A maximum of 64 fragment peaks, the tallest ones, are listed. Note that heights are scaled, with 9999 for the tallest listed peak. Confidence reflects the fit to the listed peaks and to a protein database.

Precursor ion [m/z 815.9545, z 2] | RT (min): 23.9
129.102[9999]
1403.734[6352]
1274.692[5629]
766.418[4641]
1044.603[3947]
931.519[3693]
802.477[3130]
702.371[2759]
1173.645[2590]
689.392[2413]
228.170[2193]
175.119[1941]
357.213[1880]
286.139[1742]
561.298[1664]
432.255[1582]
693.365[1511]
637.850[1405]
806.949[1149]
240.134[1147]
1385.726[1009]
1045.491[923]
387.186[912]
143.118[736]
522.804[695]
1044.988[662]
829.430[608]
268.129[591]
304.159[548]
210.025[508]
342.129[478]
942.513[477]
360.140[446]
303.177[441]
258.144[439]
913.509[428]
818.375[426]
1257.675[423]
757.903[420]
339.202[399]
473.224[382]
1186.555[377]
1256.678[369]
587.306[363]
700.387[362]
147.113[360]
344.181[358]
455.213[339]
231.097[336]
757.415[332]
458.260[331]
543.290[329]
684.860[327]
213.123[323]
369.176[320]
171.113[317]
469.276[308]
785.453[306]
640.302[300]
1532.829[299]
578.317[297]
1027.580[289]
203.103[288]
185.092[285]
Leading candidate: VKETELELKEKER [firm]
PTMs: none
Calculated monoisotopic mass: 1629.8938 Da
Precursor error: +0.4 ppm
Cleavages seen: 12 of 12
Protein: Septin-8 (SEPTIN8, Q92599)
Residues: 352-364
Residues the ladder does not order: none
Marked peaks:
129.102[9999] = ?
1403.734[6352] = y11+
1274.692[5629] = y10+
766.418[4641] = y12++
1044.603[3947] = y8+
931.519[3693] = y7+
802.477[3130] = y6+
702.371[2759] = y11++
1173.645[2590] = y9+
689.392[2413] = y5+
228.170[2193] = b2+
175.119[1941] = y1+
357.213[1880] = b3+
286.139[1742] = ?
561.298[1664] = y4+
432.255[1582] = y3+
693.365[1511] = y11-H2O++
637.850[1405] = y10++
806.949[1149] = prec-H2O++
240.134[1147] = int(KE-H2O)
1385.726[1009] = y11-H2O+
1045.491[923] = ?
387.186[912] = int(EKE)
143.118[736] = ?
522.804[695] = y8++
1044.988[662] = ?
829.430[608] = b7+
268.129[591] = ?
304.159[548] = y2+
210.025[508] = ?
342.129[478] = int(ETE-H2O)
942.513[477] = b8+
360.140[446] = int(ETE)
303.177[441] = ?
258.144[439] = int(KE)
913.509[428] = y7-H2O+
818.375[426] = ?
1257.675[423] = y10-NH3+
757.903[420] = y12-NH3++
339.202[399] = b3-H2O+
473.224[382] = int(ETEL)
1186.555[377] = ?
1256.678[369] = y10-H2O+
587.306[363] = b5+
700.387[362] = b6+
147.113[360] = ?
344.181[358] = int(TEL)
455.213[339] = ?
231.097[336] = int(ET)
757.415[332] = y12-H2O++
458.260[331] = b4+
543.290[329] = y4-H2O+
684.860[327] = ?
213.123[323] = ?
369.176[320] = int(EKE-H2O)
171.113[317] = ?
469.276[308] = ?
785.453[306] = y6-NH3+
640.302[300] = ?
1532.829[299] = ?
578.317[297] = y9-H2O++
1027.580[289] = y8-NH3+
203.103[288] = int(ET-CO)
185.092[285] = ?

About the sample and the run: The sample under study is from Homo sapiens. Recorded for this sample: clinical group: histologically normal; time: adult; material: frontal cortex; extract: basic reversed-phase peptide fractionation; method: basic reversed-phase fractionation, LTQ Orbitrap Elite; fraction: 05. Proteolysis was carried out with trypsin. Frag. method: HCD.